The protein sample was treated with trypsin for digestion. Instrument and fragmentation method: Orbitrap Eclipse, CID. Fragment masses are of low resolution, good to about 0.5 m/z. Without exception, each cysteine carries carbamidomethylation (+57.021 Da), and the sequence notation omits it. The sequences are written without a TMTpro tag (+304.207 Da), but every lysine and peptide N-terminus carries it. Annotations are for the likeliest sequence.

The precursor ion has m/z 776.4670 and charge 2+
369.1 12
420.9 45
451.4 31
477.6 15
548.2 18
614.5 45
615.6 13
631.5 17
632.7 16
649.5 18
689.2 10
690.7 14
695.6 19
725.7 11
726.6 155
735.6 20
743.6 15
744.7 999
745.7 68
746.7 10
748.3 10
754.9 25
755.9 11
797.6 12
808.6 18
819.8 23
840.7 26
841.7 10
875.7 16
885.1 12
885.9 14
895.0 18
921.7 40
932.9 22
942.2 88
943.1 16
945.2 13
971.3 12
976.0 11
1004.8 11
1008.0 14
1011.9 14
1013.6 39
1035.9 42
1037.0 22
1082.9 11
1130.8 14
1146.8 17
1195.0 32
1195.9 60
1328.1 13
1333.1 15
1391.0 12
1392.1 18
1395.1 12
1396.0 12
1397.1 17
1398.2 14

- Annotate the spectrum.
  744.7 y6, 921.7 b6, 614.5 y5-NH3, 726.6 y6-H2O, 840.7 y7-NH3, 615.6 y5-NH3 isotope, 745.7 y6 isotope, 841.7 y7-NH3 isotope

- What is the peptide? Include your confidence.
  #1 TAAFLLPVIM[+15.9949]R - 95%